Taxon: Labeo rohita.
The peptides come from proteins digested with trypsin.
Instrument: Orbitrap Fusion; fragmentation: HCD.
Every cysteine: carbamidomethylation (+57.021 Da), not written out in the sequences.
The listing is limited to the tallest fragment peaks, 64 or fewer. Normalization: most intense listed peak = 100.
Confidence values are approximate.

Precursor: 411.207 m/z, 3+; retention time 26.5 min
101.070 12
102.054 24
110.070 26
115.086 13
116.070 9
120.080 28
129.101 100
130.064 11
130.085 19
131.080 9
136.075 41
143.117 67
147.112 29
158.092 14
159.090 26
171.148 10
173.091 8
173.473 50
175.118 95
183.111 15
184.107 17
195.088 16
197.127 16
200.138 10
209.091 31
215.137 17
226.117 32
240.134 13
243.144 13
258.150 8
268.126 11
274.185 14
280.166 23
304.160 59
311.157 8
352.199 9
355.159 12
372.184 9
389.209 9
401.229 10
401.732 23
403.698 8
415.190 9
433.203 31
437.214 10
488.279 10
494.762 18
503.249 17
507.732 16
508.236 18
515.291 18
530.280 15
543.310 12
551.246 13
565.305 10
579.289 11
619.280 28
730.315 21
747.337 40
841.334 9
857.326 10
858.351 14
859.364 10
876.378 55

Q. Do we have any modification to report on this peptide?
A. No, none to report.

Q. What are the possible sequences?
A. LNKEQWEER
Probability: 0.99

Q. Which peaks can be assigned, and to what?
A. 175.118 = y1, 304.160 = y2, 433.203 = y3, 619.280 = y4, 747.337 = y5, 876.378 = y6, 158.092 = y1-17, 415.190 = y3-18, 730.315 = y5-17, 551.246 = y8-17^2, 200.138 = a2, 372.184 = internal NKE, 101.070 = immonium Q, 102.054 = immonium E, 159.090 = immonium W

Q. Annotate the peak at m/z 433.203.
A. At m/z 433.203: y3, corresponding to the last 3 residues (EER), charge 1+.

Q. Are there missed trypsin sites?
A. Yes, 1: after K3.